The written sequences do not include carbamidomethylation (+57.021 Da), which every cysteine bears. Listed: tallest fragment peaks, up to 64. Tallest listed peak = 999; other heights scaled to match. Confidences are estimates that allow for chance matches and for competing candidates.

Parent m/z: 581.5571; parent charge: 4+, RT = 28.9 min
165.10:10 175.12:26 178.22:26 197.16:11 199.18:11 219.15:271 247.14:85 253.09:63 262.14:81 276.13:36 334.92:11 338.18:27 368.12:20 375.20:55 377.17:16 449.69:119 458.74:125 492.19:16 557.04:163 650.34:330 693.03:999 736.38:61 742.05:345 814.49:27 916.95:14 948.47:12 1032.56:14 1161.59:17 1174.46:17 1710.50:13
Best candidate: VFQVLRAPHTEEPTNWSRR - probable
Modifications: none
Calculated mass: 2322.1981 Da
Error: +0.5 ppm
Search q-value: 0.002
Protein match: RNA polymerase-binding transcription factor CarD (carD, A0R561)
Peak labels: y17³⁺ 693.03; y18³⁺ 742.05; y16³⁺ 650.34; a2 219.15; y7²⁺ 458.74; b2 247.14; b3 375.20; int FQ 276.13; b7 814.49; y1 175.12; y15-NH3²⁺ 916.95

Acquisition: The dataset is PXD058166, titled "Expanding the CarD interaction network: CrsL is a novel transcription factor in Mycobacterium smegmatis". Sample origin: Mycolicibacterium smegmatis. Sample details: material: cells; genotype: CarD-FLAG; treatment: anhydrotetracycline induction; dose: 1 ng/mL anhydrotetracycline; time: exponential phase (6 h); medium: Middlebrook 7H9 with 0.2% glycerol and 0.05% Tween 80; extract: anti-FLAG immunoprecipitation eluate. The proteins had been digested by trypsin. Acquired on Orbitrap Fusion Lumos with HCD.